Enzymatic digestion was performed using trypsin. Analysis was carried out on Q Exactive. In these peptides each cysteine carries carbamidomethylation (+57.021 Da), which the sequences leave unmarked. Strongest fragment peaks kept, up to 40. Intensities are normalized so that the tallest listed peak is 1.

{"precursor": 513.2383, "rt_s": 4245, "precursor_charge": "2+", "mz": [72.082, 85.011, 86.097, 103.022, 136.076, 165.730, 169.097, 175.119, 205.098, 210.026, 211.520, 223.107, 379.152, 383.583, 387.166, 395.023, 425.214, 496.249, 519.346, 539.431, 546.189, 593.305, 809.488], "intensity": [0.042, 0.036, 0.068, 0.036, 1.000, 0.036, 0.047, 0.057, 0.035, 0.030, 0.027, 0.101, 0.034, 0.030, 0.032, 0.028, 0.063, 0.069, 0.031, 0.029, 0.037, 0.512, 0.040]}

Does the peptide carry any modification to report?
Yes. On the peptide: cyclisation to pyroglutamate on the N-terminus.

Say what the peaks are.
y1 +R 175.119
y3 +SY 425.214
y4 +A 496.249
y5 +P 593.305
internal PA 169.097
immonium Y 136.076

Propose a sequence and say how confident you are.
  (pyro)-QASYPASYR (secure)

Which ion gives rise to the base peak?
The ion at m/z 136.076 is immonium Y, corresponding to the immonium ion of tyrosine.

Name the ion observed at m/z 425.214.
m/z 425.214 is labelled y3, which refers to the last 3 residues (SYR), charge 1+.

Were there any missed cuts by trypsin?
No, none.